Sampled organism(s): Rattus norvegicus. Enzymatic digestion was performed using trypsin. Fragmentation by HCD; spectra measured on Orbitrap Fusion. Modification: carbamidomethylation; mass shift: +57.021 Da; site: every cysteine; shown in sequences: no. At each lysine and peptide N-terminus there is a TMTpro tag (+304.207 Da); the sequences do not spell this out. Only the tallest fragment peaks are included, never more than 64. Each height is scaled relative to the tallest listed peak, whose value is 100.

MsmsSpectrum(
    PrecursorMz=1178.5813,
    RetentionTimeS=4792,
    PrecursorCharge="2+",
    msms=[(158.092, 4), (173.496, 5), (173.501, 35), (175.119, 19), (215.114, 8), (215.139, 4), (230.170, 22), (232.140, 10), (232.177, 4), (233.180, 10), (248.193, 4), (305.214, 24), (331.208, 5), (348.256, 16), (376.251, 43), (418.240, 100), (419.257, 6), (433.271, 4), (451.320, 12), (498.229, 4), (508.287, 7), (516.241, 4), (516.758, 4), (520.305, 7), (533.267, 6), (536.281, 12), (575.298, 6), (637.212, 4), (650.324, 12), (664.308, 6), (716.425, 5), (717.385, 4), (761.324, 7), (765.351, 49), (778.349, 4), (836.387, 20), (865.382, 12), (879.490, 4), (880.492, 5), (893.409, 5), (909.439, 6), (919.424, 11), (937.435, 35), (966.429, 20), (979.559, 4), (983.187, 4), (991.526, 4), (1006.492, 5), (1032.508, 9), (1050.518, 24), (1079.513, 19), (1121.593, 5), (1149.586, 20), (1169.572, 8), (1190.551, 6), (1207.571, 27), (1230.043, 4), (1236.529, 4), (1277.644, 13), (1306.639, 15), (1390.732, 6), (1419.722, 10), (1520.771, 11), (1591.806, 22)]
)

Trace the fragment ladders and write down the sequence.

The precursor at m/z 1178.5813 with charge 2+ has a neutral mass of 2355.148 Da.

y-ion series, C-terminus onward, starting at 19.018 (water plus a proton):
y1 175.119: +156.101 = R
y2 232.140: +57.021 = G
y3 331.208: +99.068 = V
y4 418.240: +87.032 = S
y5 533.267: +115.027 = D
y6 664.308: +131.041 = M
y7 778.349: +114.041 = N
y8 865.382: +87.033 = S
y9 966.429: +101.047 = T
y10 1079.513: +113.084 = L/I
y11 1207.571: +128.058 = Q
y12 1306.639: +99.068 = V
y13 1419.722: +113.083 = L/I
y14 1520.771: +101.049 = T
y15 1591.806: +71.035 = A
From: last y ion; to: whole peptide (MH+); difference: 764.35 = unidentified residues

b ladder (N-terminus first), start = proton (1.007):
b1 376.251: +375.244 = A with the terminal +304.21
b2 536.281: +160.030 = C(+57.02)
b3 650.324: +114.043 = N
b4 765.351: +115.027 = D
b5 836.387: +71.036 = A
b6 937.435: +101.048 = T
b7 1050.518: +113.083 = L/I
b8 1149.586: +99.068 = V
b9 1277.644: +128.058 = Q
b10 1390.732: +113.088 = L/I

The matched peptide reads ACNDATLVQITSNMDSVGR and has a calculated mass of 2355.148 Da. These steps cannot tell L from I.

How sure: confident
Peak assignments:
ion	m/z
y1-NH3	158.092
y1	175.119
y2-NH3	215.114
internal TL	215.139
y2	232.140
intact tag	305.214
y3	331.208
a1	348.256
b1	376.251
y4	418.240
a2	508.287
y5-NH3	516.241
y5	533.267
b2	536.281
b3	650.324
y6	664.308
y7-NH3	761.324
b4	765.351
y7	778.349
b5	836.387
y8	865.382
a6	909.439
b6-H2O	919.424
b6	937.435
y9	966.429
b7-H2O	1032.508
b7	1050.518
y10	1079.513
a8	1121.593
b8	1149.586
p-H2O²⁺	1169.572
y11-NH3	1190.551
y11	1207.571
b9	1277.644
y12	1306.639
b10	1390.732
y13	1419.722
y14	1520.771
y15	1591.806